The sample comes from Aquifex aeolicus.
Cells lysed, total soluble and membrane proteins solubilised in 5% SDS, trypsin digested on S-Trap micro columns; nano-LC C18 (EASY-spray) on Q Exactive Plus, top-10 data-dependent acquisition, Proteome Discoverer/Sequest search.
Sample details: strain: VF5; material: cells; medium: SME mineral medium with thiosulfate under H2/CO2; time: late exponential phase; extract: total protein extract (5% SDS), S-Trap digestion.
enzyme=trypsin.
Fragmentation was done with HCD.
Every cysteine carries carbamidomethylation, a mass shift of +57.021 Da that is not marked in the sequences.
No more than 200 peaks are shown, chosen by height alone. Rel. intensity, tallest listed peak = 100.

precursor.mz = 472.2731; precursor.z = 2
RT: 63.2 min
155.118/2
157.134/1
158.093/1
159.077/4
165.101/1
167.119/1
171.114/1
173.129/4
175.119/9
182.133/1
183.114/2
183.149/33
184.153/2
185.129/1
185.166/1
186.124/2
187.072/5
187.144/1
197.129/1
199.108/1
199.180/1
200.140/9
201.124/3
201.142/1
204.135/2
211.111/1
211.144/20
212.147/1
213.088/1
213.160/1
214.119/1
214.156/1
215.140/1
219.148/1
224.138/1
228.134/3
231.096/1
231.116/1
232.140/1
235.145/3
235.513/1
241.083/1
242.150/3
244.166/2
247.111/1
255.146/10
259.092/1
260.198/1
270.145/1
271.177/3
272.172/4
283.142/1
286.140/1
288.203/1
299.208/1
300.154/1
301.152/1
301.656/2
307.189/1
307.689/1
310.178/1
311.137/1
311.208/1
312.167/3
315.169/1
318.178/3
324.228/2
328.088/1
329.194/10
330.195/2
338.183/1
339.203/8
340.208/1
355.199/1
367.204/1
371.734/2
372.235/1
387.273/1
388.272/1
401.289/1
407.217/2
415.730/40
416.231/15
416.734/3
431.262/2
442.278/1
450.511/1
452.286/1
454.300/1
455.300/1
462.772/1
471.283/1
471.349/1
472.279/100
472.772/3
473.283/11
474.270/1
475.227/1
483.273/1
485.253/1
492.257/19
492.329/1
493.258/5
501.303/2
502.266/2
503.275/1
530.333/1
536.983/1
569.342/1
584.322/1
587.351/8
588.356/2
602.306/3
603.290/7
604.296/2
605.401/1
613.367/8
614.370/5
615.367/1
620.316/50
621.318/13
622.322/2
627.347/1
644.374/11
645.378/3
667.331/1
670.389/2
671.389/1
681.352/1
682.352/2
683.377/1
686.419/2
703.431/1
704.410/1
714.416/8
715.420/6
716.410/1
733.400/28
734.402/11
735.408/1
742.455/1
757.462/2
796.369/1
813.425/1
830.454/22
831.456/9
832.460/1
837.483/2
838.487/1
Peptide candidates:
#1 IPIQYPGR: good, 95%
Monoisotopic mass: 942.5287 Da | Precursor mass error: +3.1 ppm | Explained intensity: 52% | Backbone bonds with an ion: 7 of 7 | Organism: Aquifex aeolicus | Neutral mass: 942.532 Da | Order taken from the database: none
Labelled peaks: y1-NH3 = 158.093, y1 = 175.119, a2 = 183.149, a2 iso1 = 184.153, b2 = 211.144, b2 iso1 = 212.147, int(IQ-CO) = 214.156, y2 = 232.140, int(IQ) = 242.150, y3-NH3 = 312.167, b3 = 324.228, y3 = 329.194, y3 iso1 = 330.195, int(PIQ) = 339.203, int(PIQ) iso1 = 340.208, y6²⁺ = 367.204, y7-NH3²⁺ = 407.217, y7²⁺ = 415.730, y7²⁺ iso1 = 416.231, y7²⁺ iso2 = 416.734, b4 = 452.286, y4-NH3 = 475.227, y4 = 492.257, y4 iso1 = 493.258, int(PIQY) = 502.266, y5-NH3 = 603.290, y5-NH3 iso1 = 604.296, y5 = 620.316, y5 iso1 = 621.318, y5 iso2 = 622.322, y6 = 733.400, y6 iso1 = 734.402, y6 iso2 = 735.408, y7-NH3 = 813.425, y7 = 830.454, y7 iso1 = 831.456, y7 iso2 = 832.460